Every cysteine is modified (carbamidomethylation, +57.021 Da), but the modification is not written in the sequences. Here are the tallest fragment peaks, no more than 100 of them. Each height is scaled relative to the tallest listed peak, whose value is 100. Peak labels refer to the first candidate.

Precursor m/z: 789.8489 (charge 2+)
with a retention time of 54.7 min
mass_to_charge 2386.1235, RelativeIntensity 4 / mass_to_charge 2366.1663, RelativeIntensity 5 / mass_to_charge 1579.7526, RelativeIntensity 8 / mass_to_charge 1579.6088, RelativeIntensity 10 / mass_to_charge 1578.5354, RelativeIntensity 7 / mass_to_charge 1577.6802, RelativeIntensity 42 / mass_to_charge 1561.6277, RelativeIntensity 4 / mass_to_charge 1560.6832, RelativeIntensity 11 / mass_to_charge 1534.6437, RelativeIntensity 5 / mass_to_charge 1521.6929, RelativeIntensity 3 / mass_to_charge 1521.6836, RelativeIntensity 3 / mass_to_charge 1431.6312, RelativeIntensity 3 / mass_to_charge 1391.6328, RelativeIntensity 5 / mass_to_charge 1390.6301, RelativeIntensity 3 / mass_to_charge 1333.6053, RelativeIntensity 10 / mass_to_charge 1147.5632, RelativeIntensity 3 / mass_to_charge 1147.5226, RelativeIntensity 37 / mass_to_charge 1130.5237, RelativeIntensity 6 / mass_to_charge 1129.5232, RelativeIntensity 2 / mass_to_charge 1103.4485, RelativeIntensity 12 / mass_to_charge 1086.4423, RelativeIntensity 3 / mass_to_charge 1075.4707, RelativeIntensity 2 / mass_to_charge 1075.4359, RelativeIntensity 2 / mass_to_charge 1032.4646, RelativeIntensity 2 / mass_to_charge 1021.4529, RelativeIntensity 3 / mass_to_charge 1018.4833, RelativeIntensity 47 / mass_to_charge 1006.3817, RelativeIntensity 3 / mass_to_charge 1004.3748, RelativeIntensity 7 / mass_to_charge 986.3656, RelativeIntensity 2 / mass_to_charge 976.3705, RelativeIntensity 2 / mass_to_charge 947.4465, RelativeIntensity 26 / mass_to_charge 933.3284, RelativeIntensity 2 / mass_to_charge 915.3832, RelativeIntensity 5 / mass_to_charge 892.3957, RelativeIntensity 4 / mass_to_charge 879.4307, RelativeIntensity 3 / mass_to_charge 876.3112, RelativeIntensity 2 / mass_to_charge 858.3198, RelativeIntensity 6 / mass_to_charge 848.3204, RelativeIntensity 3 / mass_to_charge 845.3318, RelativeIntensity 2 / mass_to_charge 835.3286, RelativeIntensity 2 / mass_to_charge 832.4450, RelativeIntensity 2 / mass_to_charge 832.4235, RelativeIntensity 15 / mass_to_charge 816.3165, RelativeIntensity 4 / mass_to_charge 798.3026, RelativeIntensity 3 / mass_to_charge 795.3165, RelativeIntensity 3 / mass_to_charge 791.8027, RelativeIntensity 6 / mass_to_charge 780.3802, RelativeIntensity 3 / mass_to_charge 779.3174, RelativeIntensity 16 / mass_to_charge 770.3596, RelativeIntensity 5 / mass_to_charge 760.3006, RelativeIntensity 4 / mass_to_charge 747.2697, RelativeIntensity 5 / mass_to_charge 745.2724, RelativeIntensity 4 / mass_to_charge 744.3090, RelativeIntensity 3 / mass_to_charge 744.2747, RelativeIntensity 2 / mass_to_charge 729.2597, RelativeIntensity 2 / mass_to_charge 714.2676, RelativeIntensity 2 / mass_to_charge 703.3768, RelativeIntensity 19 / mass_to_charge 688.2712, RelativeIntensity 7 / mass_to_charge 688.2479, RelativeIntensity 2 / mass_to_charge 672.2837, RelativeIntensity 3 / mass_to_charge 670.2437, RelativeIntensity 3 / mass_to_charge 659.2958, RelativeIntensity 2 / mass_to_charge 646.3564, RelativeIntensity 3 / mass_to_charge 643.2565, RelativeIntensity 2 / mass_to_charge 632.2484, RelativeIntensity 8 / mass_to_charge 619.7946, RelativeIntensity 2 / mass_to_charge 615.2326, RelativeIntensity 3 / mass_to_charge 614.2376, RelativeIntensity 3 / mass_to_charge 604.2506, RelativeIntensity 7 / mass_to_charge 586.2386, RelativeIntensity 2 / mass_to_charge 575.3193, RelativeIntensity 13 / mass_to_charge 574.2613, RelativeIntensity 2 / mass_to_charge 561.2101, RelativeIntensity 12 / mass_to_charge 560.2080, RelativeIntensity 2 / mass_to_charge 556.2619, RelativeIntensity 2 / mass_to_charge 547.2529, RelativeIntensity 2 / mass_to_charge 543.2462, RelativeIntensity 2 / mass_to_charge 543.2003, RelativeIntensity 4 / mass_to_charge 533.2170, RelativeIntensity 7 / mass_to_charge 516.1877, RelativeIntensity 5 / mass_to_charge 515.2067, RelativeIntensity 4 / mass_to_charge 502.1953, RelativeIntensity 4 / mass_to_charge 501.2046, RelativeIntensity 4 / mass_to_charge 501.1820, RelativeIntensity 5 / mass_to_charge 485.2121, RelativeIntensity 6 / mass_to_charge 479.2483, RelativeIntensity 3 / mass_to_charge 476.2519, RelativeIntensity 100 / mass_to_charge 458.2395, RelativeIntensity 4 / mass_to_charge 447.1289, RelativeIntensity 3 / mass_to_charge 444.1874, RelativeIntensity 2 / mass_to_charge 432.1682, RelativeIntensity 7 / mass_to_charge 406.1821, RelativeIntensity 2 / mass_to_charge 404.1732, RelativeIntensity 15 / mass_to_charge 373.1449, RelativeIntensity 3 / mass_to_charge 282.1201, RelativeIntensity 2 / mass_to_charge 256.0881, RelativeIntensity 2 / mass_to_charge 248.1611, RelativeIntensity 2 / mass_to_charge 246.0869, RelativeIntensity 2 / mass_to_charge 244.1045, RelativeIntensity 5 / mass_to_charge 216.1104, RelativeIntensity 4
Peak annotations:
ion	m/z
y2	248.1611
y4	476.2519
y5	575.3193
y6	646.3564
y7	703.3768
y8	832.4235
y9	947.4465
y10	1018.4833
y11	1147.5226
y11++	574.2613
y12	1333.6053
y13	1390.6301
y14	1521.6836
b3	246.0869
b4	432.1682
b5	561.2101
b6	632.2484
b7	747.2697
b8	876.3112
b9	933.3284
b10	1004.3748
b11	1103.4485
y4-H2O	458.2395
y11-H2O	1129.5232
b5-H2O	543.2003
b6-H2O	614.2376
b7-H2O	729.2597
b10-H2O	986.3656
a4	404.1732
a5	533.2170
a6	604.2506
a8	848.3204
internal GWEA	444.1874
y13 13C	1391.6328
Possible sequences:
#1 GMGWEADEGAVPMTK, probability 99%
PTMs: none
Precursor mass error: -1.4 ppm
Share of listed intensity explained: 58%
Backbone bonds with an ion: 12 of 14
Precursor neutral mass: 1577.683 Da

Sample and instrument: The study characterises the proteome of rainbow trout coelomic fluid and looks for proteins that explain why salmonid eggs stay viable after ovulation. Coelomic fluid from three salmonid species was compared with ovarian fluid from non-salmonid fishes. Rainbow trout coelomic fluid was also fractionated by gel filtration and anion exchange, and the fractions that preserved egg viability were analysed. Enzyme: trypsin. Recorded on timsTOF Pro.